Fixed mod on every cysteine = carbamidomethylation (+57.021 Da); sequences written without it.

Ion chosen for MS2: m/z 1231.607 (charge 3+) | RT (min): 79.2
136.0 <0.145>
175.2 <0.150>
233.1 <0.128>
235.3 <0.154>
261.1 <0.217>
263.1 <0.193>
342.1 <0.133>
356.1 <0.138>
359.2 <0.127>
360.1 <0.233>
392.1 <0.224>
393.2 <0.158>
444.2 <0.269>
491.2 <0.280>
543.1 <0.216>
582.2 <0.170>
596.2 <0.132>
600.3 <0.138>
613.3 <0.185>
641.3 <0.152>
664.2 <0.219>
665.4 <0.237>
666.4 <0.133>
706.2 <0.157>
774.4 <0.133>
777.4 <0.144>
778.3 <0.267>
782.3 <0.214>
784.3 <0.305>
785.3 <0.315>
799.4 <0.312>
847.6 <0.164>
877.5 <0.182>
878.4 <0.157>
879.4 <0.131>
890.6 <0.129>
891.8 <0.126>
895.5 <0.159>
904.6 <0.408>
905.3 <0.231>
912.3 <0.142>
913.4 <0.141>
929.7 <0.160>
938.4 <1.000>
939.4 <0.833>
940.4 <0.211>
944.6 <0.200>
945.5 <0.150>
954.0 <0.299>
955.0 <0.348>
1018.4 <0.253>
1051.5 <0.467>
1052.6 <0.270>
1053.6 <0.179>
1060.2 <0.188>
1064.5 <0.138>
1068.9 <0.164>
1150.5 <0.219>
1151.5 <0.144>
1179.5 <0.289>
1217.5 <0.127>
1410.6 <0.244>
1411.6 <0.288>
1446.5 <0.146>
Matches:
  YVEVHRPLSPEEEQNVQTM(ox)PYVLPAEFTAFR (confident, 99%)
Modified residues: oxidation on M19 | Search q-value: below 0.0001
Explained peaks:
938.4: y8
1051.5: y9
904.6: b15^2+
784.3: b6
954.0: b16^2+
491.2: b4
1052.6: y9 isotope
1018.4: b26^3+ or b17^2+
1410.6: y12
392.1: b3
1150.5: y10
263.1: b2
847.6: b14^2+
895.5: b15-18^2+
393.2: y3
641.3: y5
175.2: y1
136.0: immonium Y
1151.5: y10 isotope
1064.5: y18^2+ or b9-17

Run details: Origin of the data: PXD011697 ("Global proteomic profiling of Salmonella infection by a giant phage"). Biological source: Salmonella phage SPN3US. Experimental condition: material: cells; medium: M9CA medium with glucose. Protease for the digest: trypsin. The peptides were measured on Orbitrap Fusion Lumos. Fragments were measured at unit resolution, so match them within 0.5 m/z.